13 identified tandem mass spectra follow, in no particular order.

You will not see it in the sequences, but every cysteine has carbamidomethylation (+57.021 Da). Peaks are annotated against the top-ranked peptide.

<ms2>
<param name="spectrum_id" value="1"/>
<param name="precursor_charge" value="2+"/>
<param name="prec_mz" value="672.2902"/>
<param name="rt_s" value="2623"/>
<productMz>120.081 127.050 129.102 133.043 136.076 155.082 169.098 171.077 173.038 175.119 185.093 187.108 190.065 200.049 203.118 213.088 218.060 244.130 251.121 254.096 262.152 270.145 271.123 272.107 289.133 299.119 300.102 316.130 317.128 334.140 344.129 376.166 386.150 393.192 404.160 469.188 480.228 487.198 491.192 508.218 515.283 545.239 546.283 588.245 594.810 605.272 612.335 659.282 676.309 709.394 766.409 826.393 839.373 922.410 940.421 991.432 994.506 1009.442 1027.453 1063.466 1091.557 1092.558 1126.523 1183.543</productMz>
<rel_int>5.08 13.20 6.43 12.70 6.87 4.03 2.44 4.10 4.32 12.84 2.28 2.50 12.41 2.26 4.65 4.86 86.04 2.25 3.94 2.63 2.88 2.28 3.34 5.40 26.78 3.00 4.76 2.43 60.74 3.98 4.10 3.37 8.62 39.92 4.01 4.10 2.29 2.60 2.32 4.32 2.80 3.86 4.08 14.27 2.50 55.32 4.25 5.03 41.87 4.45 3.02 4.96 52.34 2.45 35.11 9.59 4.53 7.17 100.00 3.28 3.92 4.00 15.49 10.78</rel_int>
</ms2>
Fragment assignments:
* 175.12 = y1
* 262.15 = y2
* 393.19 = y3
* 508.22 = y4
* 605.27 = y5
* 676.31 = y6
* 839.37 = y7
* 940.42 = y8
* 1027.45 = y9
* 1126.52 = y10
* 1183.54 = y11
* 218.06 = b2
* 317.13 = b3
* 404.16 = b4
* 376.17 = y3-17
* 491.19 = y4-17
* 588.25 = y5-17
* 659.28 = y6-17
* 922.41 = y8-18
* 1009.44 = y9-18
* 200.05 = b2-18
* 299.12 = b3-18
* 386.15 = b4-18
* 487.20 = b5-18
* 133.04 = a1
* 190.07 = a2
* 289.13 = a3
* 169.10 = int. AP
* 185.09 = int. PD-28
* 187.11 = int. VS
* 213.09 = int. PD
* 244.13 = int. GVS
* 344.13 = int. PDM
* 136.08 = Y immonium
Matches:
1. CGVSTYAPDMSR	0.99
Theoretical neutral mass: 1342.5646 Da
Protein match: Chymotrypsin-like elastase family member 2B (CELA2B, P08218)
Position in protein: 17-28
Observed mass: 1342.566 Da

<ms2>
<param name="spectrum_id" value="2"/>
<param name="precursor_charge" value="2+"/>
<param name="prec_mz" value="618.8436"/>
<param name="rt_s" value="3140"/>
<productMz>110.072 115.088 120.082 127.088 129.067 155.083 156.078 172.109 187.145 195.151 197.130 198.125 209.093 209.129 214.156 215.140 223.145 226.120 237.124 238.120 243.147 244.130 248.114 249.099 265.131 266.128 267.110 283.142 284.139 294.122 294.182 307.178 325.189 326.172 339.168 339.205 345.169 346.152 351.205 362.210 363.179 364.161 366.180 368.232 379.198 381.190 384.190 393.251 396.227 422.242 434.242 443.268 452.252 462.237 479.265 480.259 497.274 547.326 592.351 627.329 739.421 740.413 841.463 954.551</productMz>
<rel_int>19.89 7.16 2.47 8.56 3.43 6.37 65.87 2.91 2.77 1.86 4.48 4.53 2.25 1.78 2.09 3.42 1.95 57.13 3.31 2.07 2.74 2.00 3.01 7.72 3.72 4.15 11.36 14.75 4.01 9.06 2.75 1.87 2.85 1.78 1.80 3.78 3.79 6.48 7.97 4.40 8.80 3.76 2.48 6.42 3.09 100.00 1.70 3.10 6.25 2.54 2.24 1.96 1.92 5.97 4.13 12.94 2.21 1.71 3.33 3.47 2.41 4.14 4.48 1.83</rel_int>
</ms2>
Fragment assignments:
* 156.08 = y1
* 284.14 = y2
* 381.19 = y3
* 480.26 = y4
* 627.33 = y5
* 740.41 = y6
* 841.46 = y7
* 954.55 = y8
* 155.08 = b2
* 283.14 = b3
* 396.23 = b4
* 497.27 = b5
* 266.13 = y2-18
* 267.11 = y2-17
* 363.18 = y3-18
* 364.16 = y3-17
* 265.13 = b3-18
* 379.20 = b4-17
* 479.27 = b5-18
* 592.35 = b6-18
* 739.42 = b7-18
* 127.09 = a2
* 368.23 = a4
* 187.15 = int. LT-28
* 197.13 = int. VP
* 198.13 = int. PQ-28
* 215.14 = int. LT
* 226.12 = int. PQ
* 325.19 = int. VPQ
* 339.21 = int. PQL
* 362.21 = int. TLF
* 110.07 = H immonium
* 120.08 = F immonium
Matches:
1. GPQLTLFVPQH	0.99
Theoretical neutral mass: 1235.6663 Da
Protein match: Beta-galactosidase (GLB1, P16278)
Position in protein: 596-606
Observed mass: 1235.673 Da

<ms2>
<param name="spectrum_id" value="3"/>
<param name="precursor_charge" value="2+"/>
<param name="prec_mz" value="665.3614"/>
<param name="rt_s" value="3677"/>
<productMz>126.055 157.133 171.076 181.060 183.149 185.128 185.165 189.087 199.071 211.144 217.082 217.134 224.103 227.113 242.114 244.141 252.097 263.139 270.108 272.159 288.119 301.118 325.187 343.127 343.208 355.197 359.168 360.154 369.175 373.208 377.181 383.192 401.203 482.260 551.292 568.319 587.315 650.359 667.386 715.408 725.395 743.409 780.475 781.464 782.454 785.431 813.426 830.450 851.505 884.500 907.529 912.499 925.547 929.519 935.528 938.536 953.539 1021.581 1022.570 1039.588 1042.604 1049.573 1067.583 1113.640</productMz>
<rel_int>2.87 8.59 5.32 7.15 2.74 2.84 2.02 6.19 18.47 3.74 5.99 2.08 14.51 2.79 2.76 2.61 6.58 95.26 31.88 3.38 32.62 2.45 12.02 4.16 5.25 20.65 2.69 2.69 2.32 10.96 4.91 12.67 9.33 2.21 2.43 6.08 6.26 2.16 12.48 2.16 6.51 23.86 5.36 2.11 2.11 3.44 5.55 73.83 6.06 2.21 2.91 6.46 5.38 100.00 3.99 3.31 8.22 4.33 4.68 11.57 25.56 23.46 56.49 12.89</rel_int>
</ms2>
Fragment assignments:
* 263.14 = y2
* 377.18 = y3
* 587.32 = y5
* 830.45 = y7
* 929.52 = y8
* 1042.60 = y9
* 1113.64 = y10
* 217.08 = b2
* 288.12 = b3
* 401.20 = b4
* 743.41 = b7
* 953.54 = b9
* 1067.58 = b10
* 359.17 = y3-18
* 360.15 = y3-17
* 813.43 = y7-17
* 912.50 = y8-17
* 199.07 = b2-18
* 270.11 = b3-18
* 383.19 = b4-18
* 482.26 = b5-18
* 725.40 = b7-18
* 935.53 = b9-18
* 1049.57 = b10-18
* 189.09 = a2
* 373.21 = a4
* 715.41 = a7
* 925.55 = a9
* 1039.59 = a10
* 157.13 = int. AI-28
* 183.15 = int. PL-28
* 185.13 = int. AI
* 211.14 = int. PL
* 244.14 = int. SR
* 272.16 = int. SAI
* 325.19 = int. PLN
* 343.21 = int. VSR
Matches:
1. ESAIVSRPLNPF	0.99
Theoretical neutral mass: 1328.7089 Da
Protein match: Nitric oxide synthase-interacting protein (NOSIP, Q9Y314)
Position in protein: 118-129
Observed mass: 1328.708 Da

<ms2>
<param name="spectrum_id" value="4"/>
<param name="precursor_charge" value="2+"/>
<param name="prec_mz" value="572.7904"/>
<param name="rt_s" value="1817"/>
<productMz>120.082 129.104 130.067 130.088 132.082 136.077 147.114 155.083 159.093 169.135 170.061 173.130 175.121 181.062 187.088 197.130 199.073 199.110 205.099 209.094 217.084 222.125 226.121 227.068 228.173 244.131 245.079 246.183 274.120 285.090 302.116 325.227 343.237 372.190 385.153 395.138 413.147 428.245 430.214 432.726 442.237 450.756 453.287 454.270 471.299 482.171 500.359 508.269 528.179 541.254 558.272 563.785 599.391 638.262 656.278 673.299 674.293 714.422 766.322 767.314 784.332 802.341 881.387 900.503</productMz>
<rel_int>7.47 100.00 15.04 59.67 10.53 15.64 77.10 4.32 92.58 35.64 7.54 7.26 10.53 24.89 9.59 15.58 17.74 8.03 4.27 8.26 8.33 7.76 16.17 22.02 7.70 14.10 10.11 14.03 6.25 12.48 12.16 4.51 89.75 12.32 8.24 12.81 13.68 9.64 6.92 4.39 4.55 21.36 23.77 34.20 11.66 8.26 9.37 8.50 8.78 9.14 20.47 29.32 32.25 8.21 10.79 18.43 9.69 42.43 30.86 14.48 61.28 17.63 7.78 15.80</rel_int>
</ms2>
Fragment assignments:
* 147.11 = y1
* 246.18 = y2
* 343.24 = y3
* 471.30 = y4
* 599.39 = y5
* 714.42 = y6
* 900.50 = y7
* 450.76 = y7(2+)
* 508.27 = y8(2+)
* 245.08 = b2
* 802.34 = b6
* 129.10 = y1-18
* 130.09 = y1-17
* 228.17 = y2-18
* 325.23 = y3-18
* 453.29 = y4-18
* 454.27 = y4-17
* 442.24 = y7-17(2+)
* 227.07 = b2-18
* 413.15 = b3-18
* 528.18 = b4-18
* 656.28 = b5-18
* 784.33 = b6-18
* 881.39 = b7-18
* 217.08 = a2
* 563.79 = precursor-18(2+)
* 169.14 = int. PV-28
* 197.13 = int. PV
* 226.12 = int. QP
* 244.13 = int. DK
* 274.12 = int. DW-28
* 302.12 = int. DW
* 372.19 = int. DKQ
* 430.21 = int. WDK
* 558.27 = int. WDKQ
* 159.09 = W immonium
Matches:
1. EDWDKQPVK	0.99
Theoretical neutral mass: 1143.5560 Da
Protein match: Protein disulfide-isomerase (P4HB, P07237)
Position in protein: 362-370
Observed mass: 1143.566 Da

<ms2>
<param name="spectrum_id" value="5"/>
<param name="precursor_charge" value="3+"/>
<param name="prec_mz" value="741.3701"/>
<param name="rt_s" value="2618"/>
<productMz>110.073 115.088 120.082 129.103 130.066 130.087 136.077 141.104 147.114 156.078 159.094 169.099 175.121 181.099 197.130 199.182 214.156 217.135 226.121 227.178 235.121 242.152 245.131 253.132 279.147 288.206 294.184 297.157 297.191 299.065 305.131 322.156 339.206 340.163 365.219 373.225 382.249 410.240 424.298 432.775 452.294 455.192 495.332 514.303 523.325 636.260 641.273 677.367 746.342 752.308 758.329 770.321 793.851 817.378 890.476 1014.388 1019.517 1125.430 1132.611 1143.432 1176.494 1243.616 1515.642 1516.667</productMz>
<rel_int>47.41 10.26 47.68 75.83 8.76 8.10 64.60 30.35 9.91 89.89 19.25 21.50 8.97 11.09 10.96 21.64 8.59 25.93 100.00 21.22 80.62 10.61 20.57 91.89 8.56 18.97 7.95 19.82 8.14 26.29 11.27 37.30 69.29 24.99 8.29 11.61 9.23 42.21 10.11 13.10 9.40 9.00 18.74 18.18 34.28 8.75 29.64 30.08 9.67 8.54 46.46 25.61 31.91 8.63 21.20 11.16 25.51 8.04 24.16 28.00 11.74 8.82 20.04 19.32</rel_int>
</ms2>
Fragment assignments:
* 156.08 = y1
* 253.13 = y2
* 340.16 = y3
* 455.19 = y4
* 641.27 = y5
* 770.32 = y6
* 1014.39 = y8
* 1143.43 = y9
* 636.26 = y10(2+)
* 1515.64 = y12
* 758.33 = y12(2+)
* 793.85 = y13(2+)
* 169.10 = b2
* 297.16 = b3
* 410.24 = b4
* 523.33 = b5
* 235.12 = y2-18
* 322.16 = y3-18
* 752.31 = y6-18
* 1125.43 = y9-18
* 279.15 = b3-18
* 141.10 = a2
* 382.25 = a4
* 495.33 = a5
* 199.18 = int. LL-28
* 214.16 = int. QL-28
* 217.14 = int. PF-28
* 226.12 = int. PQ
* 227.18 = int. LL
* 242.15 = int. QL
* 245.13 = int. PF
* 339.21 = int. PQL
* 373.23 = int. PFK
* 452.29 = int. PQLL
* 746.34 = int. PFKEED
* 110.07 = H immonium
* 120.08 = F immonium
* 159.09 = W immonium
Matches:
1. APQLLIAPFKEEDEWDSPH	0.99
Theoretical neutral mass: 2221.0691 Da
Protein match: Prolyl 4-hydroxylase subunit alpha-2 (P4HA2, O15460)
Position in protein: 319-337
Observed mass: 2221.088 Da

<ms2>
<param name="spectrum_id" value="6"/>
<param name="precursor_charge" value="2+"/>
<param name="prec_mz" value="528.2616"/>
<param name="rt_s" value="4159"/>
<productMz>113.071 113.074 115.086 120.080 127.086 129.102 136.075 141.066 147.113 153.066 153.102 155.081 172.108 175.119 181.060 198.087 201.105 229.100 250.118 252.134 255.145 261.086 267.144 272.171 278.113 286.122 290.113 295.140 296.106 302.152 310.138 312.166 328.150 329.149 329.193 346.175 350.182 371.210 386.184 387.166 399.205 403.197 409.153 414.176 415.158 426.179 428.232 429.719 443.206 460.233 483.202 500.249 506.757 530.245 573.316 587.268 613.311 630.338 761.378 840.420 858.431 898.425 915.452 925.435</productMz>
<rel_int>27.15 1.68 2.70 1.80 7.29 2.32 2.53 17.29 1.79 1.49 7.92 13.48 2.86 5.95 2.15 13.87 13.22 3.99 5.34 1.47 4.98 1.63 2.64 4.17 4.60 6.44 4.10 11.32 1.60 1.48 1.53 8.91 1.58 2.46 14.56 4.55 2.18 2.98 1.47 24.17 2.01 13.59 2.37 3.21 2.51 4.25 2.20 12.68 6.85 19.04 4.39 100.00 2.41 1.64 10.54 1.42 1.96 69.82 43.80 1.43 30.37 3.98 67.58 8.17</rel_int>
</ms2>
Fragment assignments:
* 175.12 = y1
* 272.17 = y2
* 329.19 = y3
* 460.23 = y4
* 573.32 = y5
* 630.34 = y6
* 761.38 = y7
* 858.43 = y8
* 429.72 = y8(2+)
* 915.45 = y9
* 141.07 = b1
* 198.09 = b2
* 295.14 = b3
* 426.18 = b4
* 483.20 = b5
* 255.15 = y2-17
* 312.17 = y3-17
* 443.21 = y4-17
* 613.31 = y6-17
* 898.43 = y9-17
* 113.07 = a1
* 267.14 = a3
* 127.09 = int. GP-28
* 155.08 = int. GP
* 201.11 = int. PM-28
* 229.10 = int. PM
* 286.12 = int. GPM
* 302.15 = int. MGL
* 399.21 = int. PMGL
* 530.25 = int. PMGLM
* 587.27 = int. PMGLMG
Matches:
1. (carb)-PGPMGLMGPR	0.99
Theoretical neutral mass: 1054.5052 Da
Protein match: Collagen alpha-2(I) chain (COL1A2, P08123)
Position in protein: 90-99
Observed mass: 1054.509 Da

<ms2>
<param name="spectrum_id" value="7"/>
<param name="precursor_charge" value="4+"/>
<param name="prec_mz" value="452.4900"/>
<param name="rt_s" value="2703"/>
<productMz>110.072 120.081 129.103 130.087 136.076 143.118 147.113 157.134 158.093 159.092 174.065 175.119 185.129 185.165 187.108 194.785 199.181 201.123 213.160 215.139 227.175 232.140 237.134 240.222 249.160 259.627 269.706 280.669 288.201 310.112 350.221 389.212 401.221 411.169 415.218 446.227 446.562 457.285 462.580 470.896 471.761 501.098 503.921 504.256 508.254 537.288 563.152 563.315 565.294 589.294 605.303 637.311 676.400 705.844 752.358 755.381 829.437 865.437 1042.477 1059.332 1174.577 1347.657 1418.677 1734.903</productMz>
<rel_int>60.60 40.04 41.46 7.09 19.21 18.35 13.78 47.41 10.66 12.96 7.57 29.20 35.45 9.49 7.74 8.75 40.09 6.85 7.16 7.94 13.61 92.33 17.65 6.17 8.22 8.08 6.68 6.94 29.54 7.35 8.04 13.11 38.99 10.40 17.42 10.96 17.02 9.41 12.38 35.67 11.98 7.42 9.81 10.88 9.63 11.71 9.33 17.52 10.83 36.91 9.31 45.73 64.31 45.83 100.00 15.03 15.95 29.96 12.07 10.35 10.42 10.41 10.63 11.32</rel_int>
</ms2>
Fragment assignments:
* 175.12 = y1
* 232.14 = y2
* 589.29 = y5
* 752.36 = y6
* 865.44 = y7
* 637.31 = y11(2+)
* 705.84 = y12(2+)
* 470.90 = y12(3+)
* 755.38 = y13(2+)
* 503.92 = y13(3+)
* 565.29 = y15(3+)
* 185.13 = b2
* 471.76 = b9(2+)
* 158.09 = y1-17
* 157.13 = a2
* 185.17 = int. LV-28
* 213.16 = int. LV
* 237.13 = int. VH
* 310.11 = int. DGH
* 350.22 = int. LVH
* 110.07 = H immonium
* 136.08 = Y immonium
* 504.26 = y13(3+) M+1
Matches:
1. IALVHVDGHLYELDGR	0.90
Theoretical neutral mass: 1805.9424 Da
Protein match: Ubiquitin carboxyl-terminal hydrolase isozyme L3 (UCHL3, P15374)
Position in protein: 171-186
Observed mass: 1805.931 Da

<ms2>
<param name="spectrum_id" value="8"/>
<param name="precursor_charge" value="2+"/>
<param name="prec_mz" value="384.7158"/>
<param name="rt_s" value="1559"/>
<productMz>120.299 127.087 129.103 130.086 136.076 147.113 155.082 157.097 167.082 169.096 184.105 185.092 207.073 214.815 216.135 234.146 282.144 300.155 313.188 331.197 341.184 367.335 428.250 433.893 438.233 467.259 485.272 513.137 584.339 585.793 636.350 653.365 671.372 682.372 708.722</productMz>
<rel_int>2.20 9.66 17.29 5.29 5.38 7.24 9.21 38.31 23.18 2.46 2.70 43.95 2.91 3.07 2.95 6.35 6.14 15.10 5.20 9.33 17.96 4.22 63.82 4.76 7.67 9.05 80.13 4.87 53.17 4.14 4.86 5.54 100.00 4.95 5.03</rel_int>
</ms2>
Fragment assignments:
* 147.11 = y1
* 234.15 = y2
* 331.20 = y3
* 428.25 = y4
* 485.27 = y5
* 584.34 = y6
* 671.37 = y7
* 185.09 = b2
* 341.18 = b4
* 438.23 = b5
* 129.10 = y1-18
* 130.09 = y1-17
* 216.14 = y2-18
* 313.19 = y3-18
* 467.26 = y5-18
* 653.37 = y7-18
* 167.08 = b2-18
* 157.10 = a2
* 127.09 = int. GP-28
* 155.08 = int. GP
* 282.14 = int. PPS
Matches:
1. PSVGPPSK	0.99
Theoretical neutral mass: 767.4178 Da
Protein match: Nitric oxide synthase-interacting protein (NOSIP, Q9Y314)
Position in protein: 146-153
Observed mass: 767.417 Da

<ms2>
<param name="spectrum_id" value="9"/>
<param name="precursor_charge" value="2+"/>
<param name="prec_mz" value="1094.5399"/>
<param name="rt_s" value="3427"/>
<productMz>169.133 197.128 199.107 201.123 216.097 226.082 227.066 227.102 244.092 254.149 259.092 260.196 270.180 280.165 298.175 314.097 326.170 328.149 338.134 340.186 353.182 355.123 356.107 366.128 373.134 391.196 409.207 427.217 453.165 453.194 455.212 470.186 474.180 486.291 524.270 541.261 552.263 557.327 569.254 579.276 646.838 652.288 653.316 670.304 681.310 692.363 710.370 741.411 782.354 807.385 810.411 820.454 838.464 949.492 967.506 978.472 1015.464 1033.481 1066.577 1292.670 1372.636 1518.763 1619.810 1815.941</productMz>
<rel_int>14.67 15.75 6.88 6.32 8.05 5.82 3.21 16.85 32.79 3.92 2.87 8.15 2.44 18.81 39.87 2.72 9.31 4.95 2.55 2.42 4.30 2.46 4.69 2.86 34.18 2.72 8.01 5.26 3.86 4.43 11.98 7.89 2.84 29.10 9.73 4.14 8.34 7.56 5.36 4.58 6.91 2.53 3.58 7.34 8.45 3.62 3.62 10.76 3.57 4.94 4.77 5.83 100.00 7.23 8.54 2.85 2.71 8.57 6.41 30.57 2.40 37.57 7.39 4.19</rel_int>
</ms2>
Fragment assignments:
* 260.20 = y2
* 486.29 = y4
* 557.33 = y5
* 741.41 = y7
* 838.46 = y8
* 967.51 = y9
* 1066.58 = y10
* 1292.67 = y12
* 646.84 = y12(2+)
* 1518.76 = y14
* 1619.81 = y15
* 810.41 = y15(2+)
* 1815.94 = y17
* 244.09 = b2
* 373.13 = b3
* 470.19 = b4
* 569.25 = b5
* 670.30 = b6
* 820.45 = y8-18
* 949.49 = y9-18
* 226.08 = b2-18
* 227.07 = b2-17
* 355.12 = b3-18
* 356.11 = b3-17
* 453.17 = b4-17
* 652.29 = b6-18
* 216.10 = a2
* 541.26 = a5
* 169.13 = int. PV-28
* 197.13 = int. PV
* 199.11 = int. TP
* 201.12 = int. VT
* 227.10 = int. EP
* 259.09 = int. EE
* 280.17 = int. PVT-18
* 298.18 = int. PVT
* 326.17 = int. EPV
* 328.15 = int. TPE
* 340.19 = int. PEL
* 353.18 = int. PPSA
* 427.22 = int. EPVT
* 453.19 = int. PEPE
* 455.21 = int. EEPV
* 524.27 = int. PVTPE
* 552.26 = int. PEPEV
* 579.28 = int. PPSAPE
* 681.31 = int. PEPEVE
Matches:
1. NEEPVTPEPEVEPPSAPELK	0.99
Theoretical neutral mass: 2187.0583 Da
Protein match: Thioredoxin domain-containing protein 5 (TXNDC5, Q8NBS9)
Position in protein: 169-188
Observed mass: 2187.065 Da

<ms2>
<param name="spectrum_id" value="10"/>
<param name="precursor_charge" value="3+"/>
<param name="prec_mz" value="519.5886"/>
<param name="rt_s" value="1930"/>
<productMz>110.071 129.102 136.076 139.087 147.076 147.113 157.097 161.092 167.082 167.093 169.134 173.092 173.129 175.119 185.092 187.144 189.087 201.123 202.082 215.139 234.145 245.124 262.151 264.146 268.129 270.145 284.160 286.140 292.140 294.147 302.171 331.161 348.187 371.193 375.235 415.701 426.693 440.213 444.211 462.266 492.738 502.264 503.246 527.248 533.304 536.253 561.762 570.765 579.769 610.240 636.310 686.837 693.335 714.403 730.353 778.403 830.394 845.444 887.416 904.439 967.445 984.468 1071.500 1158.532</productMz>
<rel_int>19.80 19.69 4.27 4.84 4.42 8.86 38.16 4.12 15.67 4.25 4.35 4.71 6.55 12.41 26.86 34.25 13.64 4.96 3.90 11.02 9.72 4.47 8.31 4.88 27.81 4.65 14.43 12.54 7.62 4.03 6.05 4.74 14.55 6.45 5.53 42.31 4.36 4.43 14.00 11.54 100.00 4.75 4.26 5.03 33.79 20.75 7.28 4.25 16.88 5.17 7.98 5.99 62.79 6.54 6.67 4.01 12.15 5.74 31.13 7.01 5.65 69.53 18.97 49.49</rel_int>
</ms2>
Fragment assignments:
* 175.12 = y1
* 262.15 = y2
* 375.24 = y3
* 462.27 = y4
* 533.30 = y5
* 693.34 = y6
* 830.39 = y7
* 415.70 = y7(2+)
* 887.42 = y8
* 444.21 = y8(2+)
* 984.47 = y9
* 492.74 = y9(2+)
* 1071.50 = y10
* 536.25 = y10(2+)
* 1158.53 = y11
* 579.77 = y11(2+)
* 636.31 = y12(2+)
* 686.84 = y13(2+)
* 730.35 = y14(2+)
* 185.09 = b2
* 286.14 = b3
* 245.12 = y2-17
* 967.45 = y9-17
* 527.25 = y10-18(2+)
* 570.77 = y11-18(2+)
* 167.08 = b2-18
* 268.13 = b3-18
* 157.10 = a2
* 161.09 = int. ST-28
* 173.13 = int. IS-28
* 187.14 = int. TI-28
* 189.09 = int. ST
* 201.12 = int. IS
* 215.14 = int. TI
* 284.16 = int. STI-18
* 292.14 = int. PGH
* 302.17 = int. STI
* 610.24 = int. PGHCAS
* 110.07 = H immonium
Matches:
1. PSTISSPGHCASLSR	0.99
Theoretical neutral mass: 1555.7413 Da
Protein match: Regenerating islet-derived protein 3-alpha (REG3A, Q06141)
Position in protein: 137-151
Observed mass: 1555.744 Da

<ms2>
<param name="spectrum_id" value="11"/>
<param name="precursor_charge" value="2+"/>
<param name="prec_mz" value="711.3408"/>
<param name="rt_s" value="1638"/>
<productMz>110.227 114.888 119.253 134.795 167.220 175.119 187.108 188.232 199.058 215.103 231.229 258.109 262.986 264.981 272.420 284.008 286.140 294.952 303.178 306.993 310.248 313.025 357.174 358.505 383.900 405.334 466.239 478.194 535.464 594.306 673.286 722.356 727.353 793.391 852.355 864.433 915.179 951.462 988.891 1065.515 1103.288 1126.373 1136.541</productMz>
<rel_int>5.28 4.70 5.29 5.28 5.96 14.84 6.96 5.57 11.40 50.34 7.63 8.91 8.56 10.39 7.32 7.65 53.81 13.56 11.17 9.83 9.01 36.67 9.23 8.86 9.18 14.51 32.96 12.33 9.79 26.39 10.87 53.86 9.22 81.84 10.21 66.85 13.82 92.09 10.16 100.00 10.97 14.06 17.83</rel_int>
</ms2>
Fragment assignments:
* 175.12 = y1
* 303.18 = y2
* 466.24 = y3
* 594.31 = y4
* 722.36 = y5
* 793.39 = y6
* 864.43 = y7
* 951.46 = y8
* 1065.52 = y9
* 1136.54 = y10
* 215.10 = b2
* 286.14 = b3
* 357.17 = b4
* 187.11 = a2
* 258.11 = int. DAA
Matches:
1. VDAANSAAQQYQR	0.99
Theoretical neutral mass: 1420.6695 Da
Protein match: Ras GTPase-activating-like protein IQGAP1 (IQGAP1, P46940)
Position in protein: 375-387
Observed mass: 1420.667 Da

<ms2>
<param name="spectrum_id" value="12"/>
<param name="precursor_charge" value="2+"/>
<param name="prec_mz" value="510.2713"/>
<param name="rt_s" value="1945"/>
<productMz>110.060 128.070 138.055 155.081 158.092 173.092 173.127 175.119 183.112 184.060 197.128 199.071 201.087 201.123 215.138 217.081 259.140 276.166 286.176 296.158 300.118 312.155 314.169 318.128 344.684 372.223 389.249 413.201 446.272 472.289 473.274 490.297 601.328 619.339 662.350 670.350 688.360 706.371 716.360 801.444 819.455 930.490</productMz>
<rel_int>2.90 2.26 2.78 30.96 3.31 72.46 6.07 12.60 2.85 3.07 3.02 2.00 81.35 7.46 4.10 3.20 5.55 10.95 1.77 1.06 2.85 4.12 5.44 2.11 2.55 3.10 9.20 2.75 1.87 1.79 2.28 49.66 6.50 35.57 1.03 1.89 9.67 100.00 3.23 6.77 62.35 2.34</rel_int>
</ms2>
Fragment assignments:
* 175.12 = y1
* 276.17 = y2
* 389.25 = y3
* 490.30 = y4
* 619.34 = y5
* 706.37 = y6
* 819.46 = y7
* 201.09 = b2
* 314.17 = b3
* 158.09 = y1-17
* 259.14 = y2-17
* 372.22 = y3-17
* 472.29 = y4-18
* 473.27 = y4-17
* 601.33 = y5-18
* 688.36 = y6-18
* 344.68 = y6-18(2+)
* 801.44 = y7-18
* 930.49 = y8-18
* 296.16 = b3-18
* 173.09 = a2
* 286.18 = a3
* 173.13 = int. LS-28
* 183.11 = int. LS-18
* 197.13 = int. TL-18
* 199.07 = int. SE-18
* 201.12 = int. LS
* 215.14 = int. TL
* 217.08 = int. SE
* 300.12 = int. SET-18
* 318.13 = int. SET
Matches:
1. AELSETLTR	0.99
Theoretical neutral mass: 1018.5295 Da
Protein match: Phostensin (PPP1R18, Q6NYC8)
Position in protein: 293-301
Observed mass: 1018.528 Da

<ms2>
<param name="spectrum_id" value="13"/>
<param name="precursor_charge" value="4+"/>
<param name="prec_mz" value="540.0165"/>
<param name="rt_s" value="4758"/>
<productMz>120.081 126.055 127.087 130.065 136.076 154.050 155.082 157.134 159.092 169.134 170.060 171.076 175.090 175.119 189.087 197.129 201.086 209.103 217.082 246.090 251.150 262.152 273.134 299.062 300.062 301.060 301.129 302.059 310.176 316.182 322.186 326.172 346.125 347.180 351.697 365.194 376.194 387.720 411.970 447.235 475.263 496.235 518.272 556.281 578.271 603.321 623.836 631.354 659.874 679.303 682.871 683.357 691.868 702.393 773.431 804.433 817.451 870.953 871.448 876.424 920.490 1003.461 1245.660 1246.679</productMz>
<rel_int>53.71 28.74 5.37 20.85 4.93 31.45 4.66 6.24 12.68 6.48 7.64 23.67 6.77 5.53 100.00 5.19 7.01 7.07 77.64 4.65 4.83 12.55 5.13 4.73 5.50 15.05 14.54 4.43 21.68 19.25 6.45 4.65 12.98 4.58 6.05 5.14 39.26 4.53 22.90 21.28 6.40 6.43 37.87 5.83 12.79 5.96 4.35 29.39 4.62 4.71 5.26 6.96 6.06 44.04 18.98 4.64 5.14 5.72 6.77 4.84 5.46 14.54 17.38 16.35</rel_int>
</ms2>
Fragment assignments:
* 310.18 = y2
* 447.24 = y3
* 518.27 = y4
* 631.35 = y5
* 316.18 = y5(2+)
* 702.39 = y6
* 351.70 = y6(2+)
* 773.43 = y7
* 920.49 = y8
* 1245.66 = y11
* 691.87 = y12(2+)
* 870.95 = y15(2+)
* 217.08 = b2
* 346.13 = b3
* 683.36 = y12-17(2+)
* 189.09 = a2
* 169.13 = int. PV-28
* 197.13 = int. PV
* 201.09 = int. EA
* 209.10 = int. AH
* 246.09 = int. MN
* 251.15 = int. LH
* 273.13 = int. HY-28
* 301.13 = int. HY
* 322.19 = int. LAH
* 326.17 = int. PVE
* 365.19 = int. NLH
* 496.24 = int. MNLH
* 120.08 = F immonium
* 136.08 = Y immonium
* 871.45 = y15(2+) M+1
Matches:
1. SEEAMNLHPVEFAALAHYK	0.99
Theoretical neutral mass: 2156.0361 Da
Protein match: Protein adenylyltransferase FICD (FICD, Q9BVA6)
Position in protein: 340-358
Observed mass: 2156.037 Da

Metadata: The sample comes from Homo sapiens. Fragment ions were generated by HCD.